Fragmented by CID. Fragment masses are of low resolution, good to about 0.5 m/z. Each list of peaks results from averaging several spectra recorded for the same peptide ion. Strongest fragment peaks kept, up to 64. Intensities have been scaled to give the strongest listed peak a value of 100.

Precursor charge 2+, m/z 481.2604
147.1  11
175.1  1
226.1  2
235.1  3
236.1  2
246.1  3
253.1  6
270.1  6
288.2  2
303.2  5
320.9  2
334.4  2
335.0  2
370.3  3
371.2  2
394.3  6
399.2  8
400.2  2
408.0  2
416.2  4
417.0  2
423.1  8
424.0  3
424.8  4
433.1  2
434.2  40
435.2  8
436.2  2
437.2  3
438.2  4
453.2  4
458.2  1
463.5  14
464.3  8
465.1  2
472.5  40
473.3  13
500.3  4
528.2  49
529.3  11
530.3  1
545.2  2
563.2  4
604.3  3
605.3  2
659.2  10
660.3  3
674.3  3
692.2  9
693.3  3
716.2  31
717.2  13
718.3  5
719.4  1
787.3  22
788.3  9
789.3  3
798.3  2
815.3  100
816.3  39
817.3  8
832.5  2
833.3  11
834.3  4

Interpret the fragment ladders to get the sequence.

Precursor (2+) at m/z 481.2604: neutral mass 960.506 Da.

Reading from the C-terminal end, the y series starts at water plus a proton (19.018):
y1 147.1: +128.1 = K/Q
y2 246.1: +99.0 = V
y3 303.2: +57.1 = G
y4 434.2: +131.0 = M
y5 563.2: +129.0 = E
y6 692.2: +129.0 = E
Subtract the last y ion from the whole peptide (MH+): 269.3 = a gap that may be L/I + R (this step gives no order)

b series, read from the N-terminus, starting from a proton (1.007):
b2 270.1: +269.1 = a gap that may be L/I + R (this step gives no order)
b3 399.2: +129.1 = E
b4 528.2: +129.0 = E
b5 659.2: +131.0 = M
b6 716.2: +57.0 = G
b7 815.3: +99.1 = V
Final b -> MH+ less water: 128.2 = K/Q

These steps get as far as (269.1 Da)EEMGV(K/Q), leaving the gaps open.

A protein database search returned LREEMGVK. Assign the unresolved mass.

The gap of 269.1 is LR, calculated 269.185.
Total: 960.506 Da calculated, 960.506 Da from the precursor.

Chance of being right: 99%
Annotation:
* 815.3 = b7
* 528.2 = b4
* 472.5 = prec-H2O 2+
* 434.2 = y4
* 816.3 = b7 13C
* 716.2 = b6
* 787.3 = a7
* 717.2 = b6 13C
* 529.3 = b4 13C
* 147.1 = y1
* 659.2 = b5
* 692.2 = y6
* 435.2 = y4 13C
* 399.2 = b3
* 253.1 = b2-NH3
* 270.1 = b2
* 303.2 = y3
* 563.2 = y5
* 500.3 = a4
* 424.8 = y7 2+
* 660.3 = b5 13C
* 246.1 = y2
* 693.3 = y6 13C
* 674.3 = y6-H2O
* 400.2 = b3 13C